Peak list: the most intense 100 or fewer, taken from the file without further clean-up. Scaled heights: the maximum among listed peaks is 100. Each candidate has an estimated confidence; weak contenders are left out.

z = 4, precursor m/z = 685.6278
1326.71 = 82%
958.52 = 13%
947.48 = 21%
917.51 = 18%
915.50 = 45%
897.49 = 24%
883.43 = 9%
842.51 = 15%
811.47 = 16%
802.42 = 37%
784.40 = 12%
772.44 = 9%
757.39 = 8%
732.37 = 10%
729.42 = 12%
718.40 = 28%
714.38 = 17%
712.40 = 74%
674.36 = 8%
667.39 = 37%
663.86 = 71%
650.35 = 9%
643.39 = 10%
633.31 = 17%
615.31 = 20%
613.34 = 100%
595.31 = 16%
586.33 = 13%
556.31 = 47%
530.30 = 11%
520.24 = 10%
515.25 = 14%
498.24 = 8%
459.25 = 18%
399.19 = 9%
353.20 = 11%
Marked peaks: 459.25 is y5, 556.31 is y6, 613.34 is y7, 712.40 is y8, 811.47 is y9, 958.52 is y10, 1326.71 is y14, 663.86 is y14++, 674.36 is b6, 802.42 is b8, 915.50 is b9, 784.40 is b8-H2O, 897.49 is b9-H2O
Call: FTPTQVGAIISGIQPGLTM[Oxidation]VVGPPGTGK
Posterior probability: 90%
Calculated monoisotopic mass: 2738.4677 Da | Precursor error: +5.3 ppm | Intensity explained: 62% | Bond coverage: 10 of 27 | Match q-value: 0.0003

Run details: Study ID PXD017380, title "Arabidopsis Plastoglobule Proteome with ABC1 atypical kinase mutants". The sample comes from Arabidopsis thaliana. Sample details: strain: Col-0; time: 2.5 weeks growth; medium: soil, 16 hour photoperiod. Protease used: trypsin. Spectra from Q Exactive.